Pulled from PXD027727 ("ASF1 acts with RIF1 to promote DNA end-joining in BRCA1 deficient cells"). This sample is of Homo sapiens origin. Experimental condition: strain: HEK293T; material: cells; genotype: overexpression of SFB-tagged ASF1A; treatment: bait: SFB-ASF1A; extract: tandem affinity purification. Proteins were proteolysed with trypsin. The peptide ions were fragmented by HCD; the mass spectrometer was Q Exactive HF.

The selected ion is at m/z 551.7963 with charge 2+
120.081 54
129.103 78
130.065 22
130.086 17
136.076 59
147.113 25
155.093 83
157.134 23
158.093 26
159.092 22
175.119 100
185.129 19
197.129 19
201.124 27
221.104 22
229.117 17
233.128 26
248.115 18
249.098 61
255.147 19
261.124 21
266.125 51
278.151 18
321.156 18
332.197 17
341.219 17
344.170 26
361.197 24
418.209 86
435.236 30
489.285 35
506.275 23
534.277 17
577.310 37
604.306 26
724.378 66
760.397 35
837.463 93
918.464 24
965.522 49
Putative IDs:
1. HQLFAAPYR - high
Modifications: none
Error: +5.5 ppm
Source protein: Atrophin-1 (ATN1, P54259)
Protein positions: 1116-1124
Precursor neutral mass: 1101.578 Da
Residues the ladder does not order: P7-Y8
Matched peaks: 120.081 imm F | 136.076 imm Y | 158.093 y1-NH3 | 175.119 y1 | 233.128 int. PY-CO | 248.115 b2-H2O | 249.098 b2-NH3 | 261.124 int. PY | 266.125 b2 | 321.156 y2-NH3 | 332.197 int. LFA | 361.197 b3-H2O | 418.209 y3-NH3 | 435.236 y3 | 506.275 y4 | 577.310 y5 | 724.378 y6 | 837.463 y7 | 965.522 y8